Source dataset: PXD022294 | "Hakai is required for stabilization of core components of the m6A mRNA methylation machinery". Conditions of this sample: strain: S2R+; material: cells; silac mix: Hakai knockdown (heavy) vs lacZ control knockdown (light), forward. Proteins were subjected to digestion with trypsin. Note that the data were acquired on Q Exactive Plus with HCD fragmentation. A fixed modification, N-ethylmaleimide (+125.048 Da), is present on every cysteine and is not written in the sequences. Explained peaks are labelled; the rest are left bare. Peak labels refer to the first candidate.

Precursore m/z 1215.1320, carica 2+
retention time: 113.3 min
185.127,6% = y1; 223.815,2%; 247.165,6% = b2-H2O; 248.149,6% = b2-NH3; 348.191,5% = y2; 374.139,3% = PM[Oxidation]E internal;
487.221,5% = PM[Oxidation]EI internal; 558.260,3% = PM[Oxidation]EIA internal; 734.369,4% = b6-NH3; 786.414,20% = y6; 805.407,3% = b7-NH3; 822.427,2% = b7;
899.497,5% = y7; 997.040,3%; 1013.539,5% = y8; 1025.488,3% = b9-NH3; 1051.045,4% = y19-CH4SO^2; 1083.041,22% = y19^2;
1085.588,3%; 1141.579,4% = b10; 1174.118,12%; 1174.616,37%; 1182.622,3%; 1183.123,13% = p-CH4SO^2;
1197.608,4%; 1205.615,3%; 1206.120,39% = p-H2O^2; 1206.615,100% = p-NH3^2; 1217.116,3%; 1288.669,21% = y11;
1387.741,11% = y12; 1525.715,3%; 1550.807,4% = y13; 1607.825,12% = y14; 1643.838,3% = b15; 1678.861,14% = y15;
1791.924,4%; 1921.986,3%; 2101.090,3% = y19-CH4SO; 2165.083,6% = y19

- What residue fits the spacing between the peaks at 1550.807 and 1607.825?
  The spacing comes out at 57.018. That corresponds to glycine (G), residue mass 57.021.

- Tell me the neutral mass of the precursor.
  (m/z − 1.00728) × 2 = 2428.249 Da.

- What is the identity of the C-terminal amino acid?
  Arginine, symbol R.

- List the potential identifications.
  QK[Label:13C(6)15N(2)]PM[Oxidation]EIAGYVGFANLPNQVYR[Label:13C(6)15N(4)]
Certainty: confident, 98%

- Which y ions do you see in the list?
  y1, y2, y6, y7, y8, y11, y12, y13, y14, y15 and y19.

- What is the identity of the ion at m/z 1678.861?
  Ion: y15. m/z: 1678.861. Corresponds to the last 15 residues (AGYVGFANLPNQVYR), charge 1+.

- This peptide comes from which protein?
  Protein peanut (pnut, P40797), residues 114 to 134.